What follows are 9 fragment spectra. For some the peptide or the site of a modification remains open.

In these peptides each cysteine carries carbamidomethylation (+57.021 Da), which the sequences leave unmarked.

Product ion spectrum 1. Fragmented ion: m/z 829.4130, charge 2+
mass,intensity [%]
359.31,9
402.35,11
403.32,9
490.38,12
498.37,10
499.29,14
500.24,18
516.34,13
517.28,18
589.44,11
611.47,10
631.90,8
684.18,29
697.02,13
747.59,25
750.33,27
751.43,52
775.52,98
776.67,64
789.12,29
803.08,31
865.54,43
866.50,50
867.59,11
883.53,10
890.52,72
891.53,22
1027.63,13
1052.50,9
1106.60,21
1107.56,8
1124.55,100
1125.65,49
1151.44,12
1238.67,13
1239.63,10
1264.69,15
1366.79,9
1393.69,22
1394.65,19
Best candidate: QYKNPHN(deam)GEVIETK
Posterior probability: 0.99
Theoretical neutral mass: 1656.8107 Da; Error: +0.4 ppm; Bond coverage: 8 of 13; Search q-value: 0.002; Observed mass: 1656.811 Da
Annotation: 359.31: y3-H2O; 402.35: b3-H2O; 490.38: y4; 516.34: b4-H2O; 517.28: b4-NH3; 589.44: y5; 684.18: y12++; 750.33: b6-H2O; 751.43: b6-NH3; 775.52: y7; 865.54: b7-H2O; 883.53: b7; 890.52: y8; 891.53: y8 isotope; 1027.63: y9; 1052.50: b9-NH3; 1106.60: y10-H2O; 1124.55: y10; 1125.65: y10 isotope; 1238.67: y11; 1239.63: y11 isotope; 1264.69: b11-NH3; 1366.79: y12; 1393.69: b12-NH3; 1394.65: b12-NH3 isotope

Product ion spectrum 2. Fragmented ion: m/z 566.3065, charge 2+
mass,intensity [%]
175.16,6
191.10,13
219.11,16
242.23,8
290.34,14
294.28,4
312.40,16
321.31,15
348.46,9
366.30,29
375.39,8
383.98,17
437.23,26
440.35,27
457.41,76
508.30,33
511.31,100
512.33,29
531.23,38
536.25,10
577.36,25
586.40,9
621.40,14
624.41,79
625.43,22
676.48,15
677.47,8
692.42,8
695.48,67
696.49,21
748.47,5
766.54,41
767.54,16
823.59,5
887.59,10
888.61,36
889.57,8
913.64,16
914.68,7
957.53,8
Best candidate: unknown
Observed mass: 1130.598 Da

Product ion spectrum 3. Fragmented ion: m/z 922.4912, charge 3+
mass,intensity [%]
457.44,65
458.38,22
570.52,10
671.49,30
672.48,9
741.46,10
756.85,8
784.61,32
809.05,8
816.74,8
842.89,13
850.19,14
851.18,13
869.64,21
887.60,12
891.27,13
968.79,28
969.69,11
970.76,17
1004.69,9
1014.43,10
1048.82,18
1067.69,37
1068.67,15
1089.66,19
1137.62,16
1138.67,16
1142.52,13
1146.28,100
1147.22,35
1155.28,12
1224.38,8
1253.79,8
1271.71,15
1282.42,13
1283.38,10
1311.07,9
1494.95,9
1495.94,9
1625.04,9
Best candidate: ALLDQLSQVVADQLEN(deam)GGEITLPGVGK
Posterior probability: 0.95
Theoretical neutral mass: 2764.4495 Da; Error: +0.8 ppm; Bond coverage: 12 of 26; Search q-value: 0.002; Observed mass: 2764.452 Da
Annotation: 457.44: y5; 458.38: y5 isotope; 570.52: y6; 671.49: y7; 672.48: y7 isotope; 741.46: b7; 756.85: y15++; 784.61: y8; 850.19: y17++; 869.64: b8; 968.79: b9; 969.69: b9 isotope; 970.76: y10; 1067.69: b10; 1068.67: b10 isotope; 1089.66: b21-H2O++; 1142.52: y12; 1146.28: b22-H2O++; 1155.28: b22++; 1253.79: b12; 1271.71: y13; 1494.95: b14; 1495.94: b14 isotope

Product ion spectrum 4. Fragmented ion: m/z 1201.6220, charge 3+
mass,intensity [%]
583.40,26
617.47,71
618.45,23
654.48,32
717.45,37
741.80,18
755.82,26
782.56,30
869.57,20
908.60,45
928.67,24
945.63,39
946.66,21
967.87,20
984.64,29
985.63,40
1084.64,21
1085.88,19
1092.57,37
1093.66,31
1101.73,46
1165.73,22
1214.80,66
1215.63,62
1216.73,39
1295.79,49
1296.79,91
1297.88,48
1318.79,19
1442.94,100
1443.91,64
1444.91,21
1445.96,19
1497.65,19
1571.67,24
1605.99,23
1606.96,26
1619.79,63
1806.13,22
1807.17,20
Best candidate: MVDDN(deam)GKDLLLPGTDVIAQYFLPANALVGVADGAK picked at isotope +1
Posterior probability: 0.70
Competing matches: MVDDNGKDLLLPGTDVIAQ(deam)YFLPANALVGVADGAK picked at isotope +1 - 0.15; MVDDNGKDLLLPGTDVIAQYFLPAN(deam)ALVGVADGAK picked at isotope +1 - 0.05
Observed mass: 3601.844 Da (M+1 peak)
Annotation (top candidate): 617.47: y7; 618.45: y7 isotope; 1084.64: b10-H2O; 1165.73: y13-NH3; 1295.79: y14; 1442.94: y15; 1571.67: y31++ or b30++; 1605.99: y16; 1606.96: b31++

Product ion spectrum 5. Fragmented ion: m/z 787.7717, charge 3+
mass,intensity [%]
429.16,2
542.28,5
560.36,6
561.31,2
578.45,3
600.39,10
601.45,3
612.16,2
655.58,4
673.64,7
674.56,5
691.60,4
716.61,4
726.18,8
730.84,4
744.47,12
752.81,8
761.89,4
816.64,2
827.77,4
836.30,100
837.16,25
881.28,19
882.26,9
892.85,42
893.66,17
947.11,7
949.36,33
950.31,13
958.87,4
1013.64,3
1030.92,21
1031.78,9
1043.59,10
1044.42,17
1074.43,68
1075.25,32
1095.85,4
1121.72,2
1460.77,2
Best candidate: GIEFELLNPILATFDLEKLGK picked at isotope +1
Posterior probability: 0.45
Competing matches: GIEFELLN(deam)PILATFDLEKLGK - 0.30
The extra dalton could be deamidation or an isotope peak.
Observed mass: 2360.293 Da (M+1 peak)
Annotation (top candidate): 429.16: b4-H2O; 730.84: y19+++; 836.30: y15++; 892.85: y16++; 949.36: y8; 950.31: y8 isotope; 1030.92: y18++; 1095.85: y19++; 1121.72: y10

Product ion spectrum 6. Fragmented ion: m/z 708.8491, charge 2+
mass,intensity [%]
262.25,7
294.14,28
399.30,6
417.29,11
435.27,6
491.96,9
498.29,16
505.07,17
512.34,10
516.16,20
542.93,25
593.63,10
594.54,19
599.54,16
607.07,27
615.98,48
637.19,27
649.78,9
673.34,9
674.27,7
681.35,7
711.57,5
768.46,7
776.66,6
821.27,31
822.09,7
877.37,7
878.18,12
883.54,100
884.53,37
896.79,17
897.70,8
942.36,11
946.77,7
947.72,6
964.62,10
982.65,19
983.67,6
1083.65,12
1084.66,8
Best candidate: SVFTVN(deam)GFNFAGR
Posterior probability: 0.99
Theoretical neutral mass: 1415.6834 Da; Error: +0.2 ppm; Bond coverage: 6 of 12; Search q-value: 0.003; Observed mass: 1415.684 Da
Annotation: 417.29: b4-H2O; 435.27: b4; 491.96: y9++; 607.07: y11-H2O++; 615.98: y11++; 711.57: y6; 768.46: y7; 883.54: y8; 884.53: y8 isotope; 964.62: y9-H2O; 982.65: y9; 983.67: y9 isotope; 1083.65: y10; 1084.66: y10 isotope

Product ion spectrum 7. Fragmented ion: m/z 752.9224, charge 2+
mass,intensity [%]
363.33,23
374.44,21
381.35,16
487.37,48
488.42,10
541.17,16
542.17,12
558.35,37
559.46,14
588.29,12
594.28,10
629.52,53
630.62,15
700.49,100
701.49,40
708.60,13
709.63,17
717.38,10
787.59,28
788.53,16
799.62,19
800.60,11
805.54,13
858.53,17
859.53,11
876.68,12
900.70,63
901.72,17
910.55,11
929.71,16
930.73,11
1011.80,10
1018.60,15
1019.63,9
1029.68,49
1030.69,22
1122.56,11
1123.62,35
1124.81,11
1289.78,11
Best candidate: unidentified
Observed mass: 1503.830 Da

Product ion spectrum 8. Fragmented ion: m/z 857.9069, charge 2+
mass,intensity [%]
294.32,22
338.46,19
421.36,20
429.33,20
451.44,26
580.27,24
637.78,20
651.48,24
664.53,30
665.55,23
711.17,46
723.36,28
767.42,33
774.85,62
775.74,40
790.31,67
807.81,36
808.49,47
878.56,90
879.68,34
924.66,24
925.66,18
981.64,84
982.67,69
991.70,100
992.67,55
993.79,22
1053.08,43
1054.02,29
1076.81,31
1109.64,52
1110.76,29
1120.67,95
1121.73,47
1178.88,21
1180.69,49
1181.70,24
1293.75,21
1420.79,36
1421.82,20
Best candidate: AWYLAQGGSEAELYR picked at isotope +1
Posterior probability: 0.25
Competing matches: AWYLAQ(deam)GGSEAELYR - 0.20
The extra dalton could be deamidation or an isotope peak.
Observed mass: 1713.799 Da (M+1 peak)
Annotation (top candidate): 338.46: y2; 421.36: b3; 451.44: y3; 580.27: y4; 651.48: y5; 790.31: b7; 924.66: y8; 981.64: y9; 1109.64: y10; 1110.76: y10 isotope; 1180.69: y11; 1181.70: y11 isotope; 1293.75: y12

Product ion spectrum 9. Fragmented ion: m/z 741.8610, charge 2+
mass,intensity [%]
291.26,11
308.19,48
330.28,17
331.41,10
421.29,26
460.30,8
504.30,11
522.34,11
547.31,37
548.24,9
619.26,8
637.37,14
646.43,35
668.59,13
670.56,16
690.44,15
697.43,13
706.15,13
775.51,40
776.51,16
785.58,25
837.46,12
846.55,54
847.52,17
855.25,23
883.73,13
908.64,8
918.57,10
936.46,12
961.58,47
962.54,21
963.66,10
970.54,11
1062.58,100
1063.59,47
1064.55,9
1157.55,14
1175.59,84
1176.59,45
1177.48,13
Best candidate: none found
Observed mass: 1481.707 Da

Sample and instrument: Proteins were cut into peptides with trypsin. Spectra were acquired on LTQ Orbitrap Velos. Fragment tolerance: 0.5 m/z.